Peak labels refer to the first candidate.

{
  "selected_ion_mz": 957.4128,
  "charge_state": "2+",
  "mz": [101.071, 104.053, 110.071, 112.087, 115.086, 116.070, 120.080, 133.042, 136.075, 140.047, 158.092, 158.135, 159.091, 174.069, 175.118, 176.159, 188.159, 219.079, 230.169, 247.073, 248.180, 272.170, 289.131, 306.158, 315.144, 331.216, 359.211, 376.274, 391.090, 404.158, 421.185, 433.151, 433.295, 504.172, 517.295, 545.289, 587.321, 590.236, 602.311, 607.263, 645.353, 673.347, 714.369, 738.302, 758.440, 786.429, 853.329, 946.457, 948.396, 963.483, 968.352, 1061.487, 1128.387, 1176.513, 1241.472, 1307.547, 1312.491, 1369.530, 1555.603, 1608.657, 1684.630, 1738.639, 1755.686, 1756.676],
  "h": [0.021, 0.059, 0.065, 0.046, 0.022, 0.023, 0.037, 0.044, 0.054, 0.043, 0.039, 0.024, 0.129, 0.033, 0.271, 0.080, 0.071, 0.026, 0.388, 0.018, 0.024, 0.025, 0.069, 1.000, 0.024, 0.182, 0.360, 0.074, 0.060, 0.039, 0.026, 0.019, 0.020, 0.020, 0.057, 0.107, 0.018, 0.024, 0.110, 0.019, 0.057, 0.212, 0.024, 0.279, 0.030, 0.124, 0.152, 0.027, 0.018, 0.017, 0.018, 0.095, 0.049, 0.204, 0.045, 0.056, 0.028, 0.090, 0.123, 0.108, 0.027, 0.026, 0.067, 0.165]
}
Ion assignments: 175.118 = y1; 306.158 = y2; 421.185 = y3; 607.263 = y4; 738.302 = y5; 853.329 = y6; 968.352 = y7; 1128.387 = y8; 1241.472 = y9; 1369.530 = y11; 1555.603 = y12; 359.211 = b1; 545.289 = b2; 602.311 = b3; 673.347 = b4; 786.429 = b5; 946.457 = b6; 1061.487 = b7; 1176.513 = b8; 1307.547 = b9; 1608.657 = b11; 158.092 = y1-17; 289.131 = y2-17; 404.158 = y3-17; 590.236 = y4-17; 331.216 = a1; 517.295 = a2; 645.353 = a4; 758.440 = a5; 948.396 = prec-18(2+); 219.079 = int(DM-28); 247.073 = int(DM); 315.144 = int(WGA); 391.090 = int(C[Carbamidomethyl]DD); 433.151 = int(DMW); 504.172 = int(IC[Carbamidomethyl]DD); 104.053 = imm(M); 112.087 = imm(R-17); 133.042 = imm(C(cam)); 159.091 = imm(W); 230.169 = cleaved tag
Assignment: [TMT6plex]-EWGAIC[Carbamidomethyl]DDMWDMR
Confidence: very strong
PTMs: a TMT 6/10/11-plex tag on the N-terminus and carbamidomethylation on C6 | Molecular formula: C79[13C]4H121N20[15N]O25S3 | Explained intensity: 83% | Backbone bonds with an ion: 12 of 12 | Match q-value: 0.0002 | Precursor neutral mass: 1912.811 Da

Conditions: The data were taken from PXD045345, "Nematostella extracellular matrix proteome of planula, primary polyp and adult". The sample originates from Nematostella vectensis. Sample conditions: material: decellularized mesoglea (extracellular matrix). The peptides come from proteins digested with trypsin. Instrument = Q Exactive.